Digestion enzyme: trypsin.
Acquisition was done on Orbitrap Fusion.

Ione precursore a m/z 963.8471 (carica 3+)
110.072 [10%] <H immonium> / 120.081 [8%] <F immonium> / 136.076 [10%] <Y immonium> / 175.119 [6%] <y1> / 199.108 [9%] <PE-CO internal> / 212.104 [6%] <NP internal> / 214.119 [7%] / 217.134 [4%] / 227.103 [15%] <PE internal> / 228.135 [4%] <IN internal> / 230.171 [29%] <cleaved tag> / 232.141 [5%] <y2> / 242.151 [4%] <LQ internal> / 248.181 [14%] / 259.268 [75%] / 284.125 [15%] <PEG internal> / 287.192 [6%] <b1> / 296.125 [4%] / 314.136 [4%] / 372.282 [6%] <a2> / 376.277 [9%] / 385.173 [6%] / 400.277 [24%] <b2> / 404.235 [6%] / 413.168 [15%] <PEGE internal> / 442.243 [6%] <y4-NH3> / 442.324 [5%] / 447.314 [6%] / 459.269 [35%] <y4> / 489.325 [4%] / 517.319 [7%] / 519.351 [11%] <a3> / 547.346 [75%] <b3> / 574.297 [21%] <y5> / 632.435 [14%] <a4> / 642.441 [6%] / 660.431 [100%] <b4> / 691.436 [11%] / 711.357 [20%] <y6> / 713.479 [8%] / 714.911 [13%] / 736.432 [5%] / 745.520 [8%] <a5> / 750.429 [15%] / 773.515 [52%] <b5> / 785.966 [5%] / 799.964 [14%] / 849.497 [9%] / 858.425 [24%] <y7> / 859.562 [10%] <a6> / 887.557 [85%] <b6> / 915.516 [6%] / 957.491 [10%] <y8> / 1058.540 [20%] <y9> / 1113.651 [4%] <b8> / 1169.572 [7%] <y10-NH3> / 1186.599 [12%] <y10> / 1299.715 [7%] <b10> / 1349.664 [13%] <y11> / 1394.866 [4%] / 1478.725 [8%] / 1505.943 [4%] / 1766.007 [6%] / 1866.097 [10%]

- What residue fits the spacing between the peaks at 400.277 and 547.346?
  The observed gap, 147.069, agrees with the residue mass of phenylalanine (F), 147.068.

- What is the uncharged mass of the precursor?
  Using (m/z − 1.00728) × 3, the mass is 2888.519 Da.

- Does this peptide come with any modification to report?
  Yes, it carries a TMT 6/10/11-plex tag on the N-terminus and deamidation on N19.

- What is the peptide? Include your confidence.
  1. [+229.1629]-GLFIINPEGELQYQTVFHN[+0.9840]NIGR [near certain, 99%]

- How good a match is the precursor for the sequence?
  The mass error is +5.9 ppm, as the calculated m/z is 963.8414.